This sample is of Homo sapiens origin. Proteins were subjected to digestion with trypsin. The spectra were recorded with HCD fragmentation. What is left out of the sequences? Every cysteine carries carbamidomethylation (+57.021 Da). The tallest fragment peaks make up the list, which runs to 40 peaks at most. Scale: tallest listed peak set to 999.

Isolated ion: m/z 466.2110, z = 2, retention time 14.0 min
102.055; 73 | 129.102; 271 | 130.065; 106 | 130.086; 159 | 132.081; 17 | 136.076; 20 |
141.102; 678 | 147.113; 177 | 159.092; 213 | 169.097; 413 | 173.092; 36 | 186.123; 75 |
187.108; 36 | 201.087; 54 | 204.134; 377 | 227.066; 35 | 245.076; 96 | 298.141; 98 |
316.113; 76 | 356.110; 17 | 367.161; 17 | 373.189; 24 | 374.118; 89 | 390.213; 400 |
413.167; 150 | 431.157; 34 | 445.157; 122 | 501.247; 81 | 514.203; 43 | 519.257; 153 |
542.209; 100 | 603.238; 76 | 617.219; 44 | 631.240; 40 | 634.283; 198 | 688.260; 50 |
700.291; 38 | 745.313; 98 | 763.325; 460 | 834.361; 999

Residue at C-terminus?
K = lysine.

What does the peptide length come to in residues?
The peptide has 8 residues.

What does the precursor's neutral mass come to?
Computed: 930.407 Da. Method: (m/z − 1.00728) × 2.

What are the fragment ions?
y7 834.361, a2 141.102, y6 763.325, b2 169.097, y3 390.213, y2 204.134, y1-H2O 129.102, imm. W 159.092, y5 634.283, y1 147.113, y1-NH3 130.086, y4 519.257, b4 413.167, int(AEDE) 445.157, b5 542.209, b3 298.141, y6-H2O 745.313, int(ED) 245.076, int(EDE) 374.118, y4-H2O 501.247, int(AED) 316.113, y2-H2O 186.123, imm. E 102.055, int(AE) 201.087, int(AE-CO) 173.092, y2-NH3 187.108, int(ED-H2O) 227.066, int(DEW) 431.157, y3-NH3 373.189, int(EDE-H2O) 356.110

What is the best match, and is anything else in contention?
PAEDEWGK
Certainty: 99%

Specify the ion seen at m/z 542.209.
The identity of the m/z 542.209 peak is b5: the first 5 residues (PAEDE), charge 1+.